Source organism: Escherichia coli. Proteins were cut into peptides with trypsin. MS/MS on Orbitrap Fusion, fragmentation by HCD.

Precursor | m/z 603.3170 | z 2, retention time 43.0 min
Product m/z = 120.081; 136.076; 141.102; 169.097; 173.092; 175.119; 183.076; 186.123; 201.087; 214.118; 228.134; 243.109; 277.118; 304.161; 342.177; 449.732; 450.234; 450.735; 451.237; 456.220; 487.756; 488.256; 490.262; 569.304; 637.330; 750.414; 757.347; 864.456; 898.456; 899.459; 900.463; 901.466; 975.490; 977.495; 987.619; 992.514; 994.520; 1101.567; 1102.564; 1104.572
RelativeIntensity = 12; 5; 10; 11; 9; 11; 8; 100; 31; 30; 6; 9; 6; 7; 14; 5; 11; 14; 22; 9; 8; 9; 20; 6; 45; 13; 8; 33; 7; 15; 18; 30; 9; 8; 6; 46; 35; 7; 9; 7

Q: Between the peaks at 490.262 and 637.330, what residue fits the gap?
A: A residue mass of 147.068, that of phenylalanine (F), matches the observed gap of 147.068.

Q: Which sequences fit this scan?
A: NVQNIFSVER - 0.99

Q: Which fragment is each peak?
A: 120.081: imm F, 175.119: y1, 186.123: a2, 214.118: b2, 228.134: internal VQ, 243.109: internal QN, 304.161: y2, 342.177: b3, 456.220: b4, 487.756: y8-18^2+, 488.256: y8-18^2+ iso1, 490.262: y4, 569.304: b5, 637.330: y5, 750.414: y6, 864.456: y7, 975.490: y8-17, 992.514: y8